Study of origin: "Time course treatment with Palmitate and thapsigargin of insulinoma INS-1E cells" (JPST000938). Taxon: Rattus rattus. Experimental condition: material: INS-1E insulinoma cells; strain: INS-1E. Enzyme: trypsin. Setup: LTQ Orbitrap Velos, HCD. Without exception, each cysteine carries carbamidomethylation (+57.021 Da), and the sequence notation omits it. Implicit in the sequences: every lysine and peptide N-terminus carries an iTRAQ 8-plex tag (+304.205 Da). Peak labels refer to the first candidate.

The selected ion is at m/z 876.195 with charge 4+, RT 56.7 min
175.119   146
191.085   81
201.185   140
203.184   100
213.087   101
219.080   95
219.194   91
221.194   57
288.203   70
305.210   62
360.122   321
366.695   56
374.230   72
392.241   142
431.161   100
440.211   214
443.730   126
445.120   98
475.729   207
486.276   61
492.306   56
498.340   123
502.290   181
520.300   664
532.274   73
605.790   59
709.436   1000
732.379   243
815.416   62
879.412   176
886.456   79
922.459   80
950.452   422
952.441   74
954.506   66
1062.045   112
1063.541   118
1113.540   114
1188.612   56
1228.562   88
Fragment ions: y6 at 709.436, b2 at 520.300, b6 at 950.452, int PDM(+15.99) at 360.122, b4 at 732.379, b2-H2O at 502.290, b5 at 879.412, y1 at 175.119, b1 at 392.241, y4 at 498.340, b7 at 1063.541, y9 at 1113.540, int PD at 213.087, int PDM(+15.99)A at 431.161, int M(+15.99)A at 219.080, y10 at 1228.562, int M(+15.99)A-CO at 191.085, a6 at 922.459, b6-CH4SO at 886.456, y2 at 288.203, cleaved tag at 305.210, b5-CH4SO at 815.416, y10-H2O^2 at 605.790, a2 at 492.306
Possible identities:
  SQPDM(+15.99)AIM(+15.99)AVNTFVKDCEDPNPLIR | 0.99
Modified residues: oxidation on M5 and oxidation on M8 | Chemical formula: C136[13C]14H245N39[15N]2O48S3 | Theoretical neutral mass: 3500.7563 Da | Intensity explained: 74% | Bond coverage: 12 of 24 | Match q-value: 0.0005 | Precursor neutral mass: 3500.751 Da | Order not shown by the fragments: P3-D4, M8-K15, C17-D19, P20-N21, P22-L23